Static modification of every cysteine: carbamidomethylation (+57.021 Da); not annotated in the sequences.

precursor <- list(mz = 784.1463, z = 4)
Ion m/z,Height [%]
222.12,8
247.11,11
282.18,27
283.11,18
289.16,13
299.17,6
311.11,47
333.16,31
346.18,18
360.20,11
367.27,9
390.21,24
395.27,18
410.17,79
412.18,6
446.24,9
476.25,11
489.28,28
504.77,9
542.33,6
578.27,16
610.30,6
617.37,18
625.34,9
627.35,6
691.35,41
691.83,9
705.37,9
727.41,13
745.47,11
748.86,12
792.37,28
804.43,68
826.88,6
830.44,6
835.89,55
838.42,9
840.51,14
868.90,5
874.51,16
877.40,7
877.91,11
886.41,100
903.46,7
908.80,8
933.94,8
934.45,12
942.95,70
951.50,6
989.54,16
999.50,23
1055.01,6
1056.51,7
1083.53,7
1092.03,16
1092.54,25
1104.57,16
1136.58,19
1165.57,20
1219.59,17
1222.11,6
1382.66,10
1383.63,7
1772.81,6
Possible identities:
  M[+15.9949]YVPALIFGQLLTSSNYDDDEKKVTGGR (prob. 0.99)
PTMs: oxidation on M1; Formula: C138H217N35O46S; Monoisotopic mass: 3132.5438 Da; Mass error: +3.9 ppm; Intensity explained: 87%; Cleavages seen: 22 of 27; From protein: DNA topoisomerase 2-alpha (TOP2A, P11388); Residues: 135-162; Organism: Homo sapiens; Measured neutral mass: 3132.556 Da
Fragment matches: b2-CH4SO+ = 247.11 | PAL internal = 282.18 | a2+ = 283.11 | y3+ = 289.16 | GQL internal = 299.17 | b2+ = 311.11 | FGQ internal = 333.16 | b3-CH4SO+ = 346.18 | y4+ = 390.21 | PALI internal = 395.27 | b3+ = 410.17 | IFGQ internal = 446.24 | y5+ = 489.28 | b5+ = 578.27 | y11++ = 610.30 | y6+ = 617.37 | b6-CH4SO+ = 627.35 | b6+ = 691.35 | y12++ = 691.83 | y7+ = 745.47 | y13++ = 748.86 | y14++ = 792.37 | b7+ = 804.43 | y15-H2O++ = 826.88 | y15++ = 835.89 | y8+ = 874.51 | y16-H2O++ = 877.40 | y16-H2O++ 13C = 877.91 | y16++ = 886.41 | y25+++ = 908.80 | y17-H2O++ = 933.94 | y17-NH3++ = 934.45 | y17++ = 942.95 | b8+ = 951.50 | y9+ = 989.54 | y18++ = 999.50 | y19-NH3++ = 1055.01 | y20-NH3++ = 1083.53 | y20++ = 1092.03 | y20++ 13C = 1092.54 | y10+ = 1104.57 | b10+ = 1136.58 | y21++ = 1165.57 | y11+ = 1219.59 | y22++ = 1222.11 | y12+ = 1382.66

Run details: The material is from Homo sapiens. Sample details: treatment: SP1 motif DNA; method: label-free; reduction/alkylation: DTT and iodoacetamide. Proteins were subjected to digestion with trypsin. Fragmentation used: HCD.